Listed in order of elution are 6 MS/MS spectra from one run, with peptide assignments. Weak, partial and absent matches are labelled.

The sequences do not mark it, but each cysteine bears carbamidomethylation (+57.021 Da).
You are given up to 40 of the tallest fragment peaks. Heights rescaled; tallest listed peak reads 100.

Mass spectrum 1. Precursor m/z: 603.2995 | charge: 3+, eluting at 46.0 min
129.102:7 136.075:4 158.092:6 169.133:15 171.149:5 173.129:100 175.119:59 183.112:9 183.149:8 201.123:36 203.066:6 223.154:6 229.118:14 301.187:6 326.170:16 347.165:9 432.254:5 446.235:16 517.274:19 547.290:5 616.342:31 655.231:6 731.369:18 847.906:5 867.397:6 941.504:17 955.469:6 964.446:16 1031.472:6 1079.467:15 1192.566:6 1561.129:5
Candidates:
#1 IDDNGN(-17.03)RVPLDVAVGDR: very weak, 30%
#2 IDDN(-17.03)GNRVPLDVAVGDR: very weak, 25%
#3 IDDN(-17.03)GNRVPIDVAVGDR: very weak, 15%
#4 other: very weak, 30%
Fragment annotation under the best match: y1+ (175.119), y3+ (347.165), y4+ (446.235), y5+ (517.274), y6+ (616.342), y7+ (731.369), y9+ (941.504), y16++ (847.906), b2+ (229.118), b8+ (867.397), b9+ (964.446), b11+ (1192.566), y1-NH3+ (158.092), a2+ (201.123), int(PLD) (326.170)

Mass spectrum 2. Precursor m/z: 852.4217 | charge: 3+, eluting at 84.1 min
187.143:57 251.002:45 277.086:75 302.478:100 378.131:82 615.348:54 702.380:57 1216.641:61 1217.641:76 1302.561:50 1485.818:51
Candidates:
#1 M(+15.99)ETLASQFEDAVSNVTISPDKQK as its M+1 isotope: weak, 55%
#2 other: weak, 45%
Fragment annotation: y5+ (615.348), y6+ (702.380), b2+ (277.086), b3+ (378.131)

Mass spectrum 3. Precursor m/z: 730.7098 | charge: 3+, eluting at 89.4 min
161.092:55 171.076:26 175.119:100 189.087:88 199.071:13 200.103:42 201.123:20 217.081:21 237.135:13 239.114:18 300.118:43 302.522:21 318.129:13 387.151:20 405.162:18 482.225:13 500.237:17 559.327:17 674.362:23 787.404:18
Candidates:
#1 TSESLVHTLVGLYDDVERR as its M+1 isotope: strong, 85%
#2 other: very weak, 15%
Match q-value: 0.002
Fragment annotation: y1+ (175.119), y4+ (559.327), y5+ (674.362), b2+ (189.087), b3+ (318.129), b4+ (405.162), b2-H2O+ (171.076), b3-H2O+ (300.118), b4-H2O+ (387.151), b5-H2O+ (500.237), a2+ (161.092), int(SE-H2O) (199.071), int(SL) (201.123), int(SE) (217.081), int(VH) (237.135), int(HT) (239.114)

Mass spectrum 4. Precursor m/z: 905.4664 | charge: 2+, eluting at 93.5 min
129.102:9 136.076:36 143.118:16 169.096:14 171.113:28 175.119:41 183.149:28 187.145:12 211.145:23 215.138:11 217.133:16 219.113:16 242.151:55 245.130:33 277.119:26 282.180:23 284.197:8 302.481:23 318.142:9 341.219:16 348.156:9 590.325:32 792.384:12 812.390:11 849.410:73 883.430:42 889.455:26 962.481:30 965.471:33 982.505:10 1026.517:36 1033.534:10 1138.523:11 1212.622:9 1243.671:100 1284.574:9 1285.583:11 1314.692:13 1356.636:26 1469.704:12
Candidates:
#1 GIAVLAFGDPDISSGSFR as its M+1 isotope: moderate, 70%
#2 other: very weak, 30%
Fragment annotation: y1+ (175.119), y9+ (965.471), b2+ (171.113), b3+ (242.151), b4+ (341.219), a2+ (143.118), int(IAV) (284.197)

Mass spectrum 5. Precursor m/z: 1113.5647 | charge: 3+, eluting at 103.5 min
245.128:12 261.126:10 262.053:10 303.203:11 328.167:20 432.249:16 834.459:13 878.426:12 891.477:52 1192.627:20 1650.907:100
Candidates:
#1 LM(+15.99)QTEGETAGAGAAAAAGIPFTLSTLGTTSIEGVK as its M+1 isotope: weak, 50%
#2 LM(+15.99)Q(+0.98)TEGETAGAGAAAAAGIPFTLSTLGTTSIEGVK: very weak, 5%
#3 other: weak, 45%
The 1 Da shift has two readings: isotope or deamidation.
Fragment annotation under the best match: y3+ (303.203), y4+ (432.249), y8+ (834.459), y9+ (891.477), y12+ (1192.627), y16+ (1650.907), b2+ (261.126), int(PF) (245.128)

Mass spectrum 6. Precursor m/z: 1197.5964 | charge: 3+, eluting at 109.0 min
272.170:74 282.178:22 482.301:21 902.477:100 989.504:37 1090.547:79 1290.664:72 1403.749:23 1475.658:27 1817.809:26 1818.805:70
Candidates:
#1 AEDPALEVSDVRADDYAPGTLLSLTSPSLFGEPR as its M+2 isotope: weak, 60%
#2 other: weak, 40%
Fragment annotation: y2+ (272.170), y8+ (902.477), y9+ (989.504), y10+ (1090.547), y12+ (1290.664), y13+ (1403.749), b17+ (1817.809), int(PAL) (282.178), b17+ isotope (1818.805)

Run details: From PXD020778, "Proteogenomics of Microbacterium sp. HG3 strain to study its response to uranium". Species of origin: Microbacterium sp. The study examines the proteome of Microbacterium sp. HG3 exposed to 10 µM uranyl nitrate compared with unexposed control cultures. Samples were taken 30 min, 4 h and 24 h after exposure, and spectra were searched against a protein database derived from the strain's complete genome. The digest was prepared with trypsin. Measured on Q Exactive HF.